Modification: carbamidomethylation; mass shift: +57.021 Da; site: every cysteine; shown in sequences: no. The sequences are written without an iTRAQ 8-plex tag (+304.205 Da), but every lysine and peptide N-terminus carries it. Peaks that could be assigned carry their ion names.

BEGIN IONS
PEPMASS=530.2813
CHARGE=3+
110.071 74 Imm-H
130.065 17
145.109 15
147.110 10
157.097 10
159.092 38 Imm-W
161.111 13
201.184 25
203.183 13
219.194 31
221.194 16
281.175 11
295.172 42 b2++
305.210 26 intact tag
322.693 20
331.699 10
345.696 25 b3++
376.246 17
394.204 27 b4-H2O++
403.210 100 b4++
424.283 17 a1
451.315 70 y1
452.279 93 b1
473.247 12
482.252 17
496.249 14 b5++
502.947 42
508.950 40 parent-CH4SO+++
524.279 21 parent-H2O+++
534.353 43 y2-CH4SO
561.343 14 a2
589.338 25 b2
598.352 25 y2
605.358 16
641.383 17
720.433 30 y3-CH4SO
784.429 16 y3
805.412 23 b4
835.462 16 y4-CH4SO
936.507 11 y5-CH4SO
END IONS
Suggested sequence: FHTDWM[Oxidation]K (prob. 99%)
Matched intensity: 72% | Protein: Carboxypeptidase (PTTT1_LOCUS52759, A0A8J9SG90) | Position in protein: 313-319 | Protein's organism: Phaeodactylum tricornutum | Observed mass: 1587.822 Da

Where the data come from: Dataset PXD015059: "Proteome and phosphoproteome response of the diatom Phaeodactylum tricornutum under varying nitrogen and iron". The sample was sourced from Phaeodactylum tricornutum. Sample details: material: cells. Protein cleavage by trypsin. Acquisition was done on LTQ Orbitrap Velos.